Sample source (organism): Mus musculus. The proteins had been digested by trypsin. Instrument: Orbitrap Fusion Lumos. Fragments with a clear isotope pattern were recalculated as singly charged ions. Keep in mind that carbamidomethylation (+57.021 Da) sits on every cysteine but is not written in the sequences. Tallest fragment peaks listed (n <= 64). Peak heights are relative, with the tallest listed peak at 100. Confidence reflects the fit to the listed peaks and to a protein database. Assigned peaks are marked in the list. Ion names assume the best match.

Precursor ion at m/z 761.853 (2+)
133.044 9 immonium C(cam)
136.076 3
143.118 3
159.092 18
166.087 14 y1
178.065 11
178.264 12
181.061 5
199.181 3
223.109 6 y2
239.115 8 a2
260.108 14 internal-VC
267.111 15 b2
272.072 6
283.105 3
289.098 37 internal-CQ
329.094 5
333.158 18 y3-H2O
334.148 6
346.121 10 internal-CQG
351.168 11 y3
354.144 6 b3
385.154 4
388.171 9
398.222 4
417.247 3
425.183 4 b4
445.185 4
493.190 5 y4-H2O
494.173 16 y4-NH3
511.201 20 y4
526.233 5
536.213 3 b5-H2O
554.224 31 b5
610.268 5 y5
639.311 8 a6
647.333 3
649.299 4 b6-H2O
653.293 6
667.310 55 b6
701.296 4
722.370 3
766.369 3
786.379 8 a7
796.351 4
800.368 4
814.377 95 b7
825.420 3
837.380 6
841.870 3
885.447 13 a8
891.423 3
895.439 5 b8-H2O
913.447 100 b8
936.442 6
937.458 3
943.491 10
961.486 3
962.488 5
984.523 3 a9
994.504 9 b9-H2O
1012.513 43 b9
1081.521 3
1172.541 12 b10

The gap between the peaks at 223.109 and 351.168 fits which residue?
The residue mass of glutamine (Q) is 128.059, which matches the gap of 128.059.

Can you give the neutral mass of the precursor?
1521.691 Da, found by subtracting 1.00728 from the m/z and multiplying the difference by 2.

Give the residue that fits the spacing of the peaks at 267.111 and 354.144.
The peaks are 87.033 apart, matching serine (S) with residue mass 87.032.

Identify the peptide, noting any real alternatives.
  HESAEIFVVCQGF: near certain, 99%